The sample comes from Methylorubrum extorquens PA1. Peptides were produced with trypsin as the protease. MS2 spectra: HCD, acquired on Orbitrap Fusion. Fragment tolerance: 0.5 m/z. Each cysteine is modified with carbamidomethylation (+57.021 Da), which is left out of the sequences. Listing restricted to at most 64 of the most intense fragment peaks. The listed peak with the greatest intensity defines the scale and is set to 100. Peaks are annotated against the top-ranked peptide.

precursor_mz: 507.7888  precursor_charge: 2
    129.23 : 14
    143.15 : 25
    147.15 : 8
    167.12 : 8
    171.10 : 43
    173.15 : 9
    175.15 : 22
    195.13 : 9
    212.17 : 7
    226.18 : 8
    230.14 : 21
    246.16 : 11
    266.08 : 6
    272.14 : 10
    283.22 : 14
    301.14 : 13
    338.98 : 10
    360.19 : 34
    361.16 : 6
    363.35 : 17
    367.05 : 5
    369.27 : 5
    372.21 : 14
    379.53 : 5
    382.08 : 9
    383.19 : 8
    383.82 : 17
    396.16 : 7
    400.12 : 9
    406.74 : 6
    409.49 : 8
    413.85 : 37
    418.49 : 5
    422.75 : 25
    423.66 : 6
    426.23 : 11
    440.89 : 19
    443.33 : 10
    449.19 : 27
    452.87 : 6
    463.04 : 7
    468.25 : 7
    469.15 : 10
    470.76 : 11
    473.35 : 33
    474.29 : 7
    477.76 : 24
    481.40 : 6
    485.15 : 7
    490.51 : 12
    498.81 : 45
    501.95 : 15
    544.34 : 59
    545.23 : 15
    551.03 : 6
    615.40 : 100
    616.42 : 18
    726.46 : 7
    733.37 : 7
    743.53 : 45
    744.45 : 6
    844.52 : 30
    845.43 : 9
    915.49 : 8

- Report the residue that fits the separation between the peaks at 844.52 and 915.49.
  A gap of 70.97 fits alanine (A), residue mass 71.04.

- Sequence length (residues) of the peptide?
  Its length is 10 residues.

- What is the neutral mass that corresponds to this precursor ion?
  1013.563 Da [(m/z − 1.00728) × 2].

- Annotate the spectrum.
  175.15: y1 +R, 360.19: y3 +GQ, 473.35: y4 +L, 544.34: y5 +A, 615.40: y6 +A, 743.53: y7 +Q, 844.52: y8 +T, 422.75: y8++, 915.49: y9 +A, 171.10: b2 +VA, 272.14: b3 +T, 400.12: b4 +Q, 726.46: y7-NH3, 143.15: a2, 443.33: a5, 372.21: a4 or y7++, 498.81: prec-H2O++, 361.16: y3 iso1, 474.29: y4 iso1, 545.23: y5 iso1, 616.42: y6 iso1, 744.45: y7 iso1, 845.43: y8 iso1

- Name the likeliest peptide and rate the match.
  VATQAALGQR
Confidence in the match: secure, 99%

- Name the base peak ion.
  m/z 615.40 corresponds to y6, i.e. the last 6 residues (AALGQR), charge 1+.

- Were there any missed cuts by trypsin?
  No.

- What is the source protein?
  UDP-glucose 4-epimerase (galE, A0AAX3WCP4), residues 194 to 203 (shared; other genes: 1).

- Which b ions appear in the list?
  b2, b3 and b4.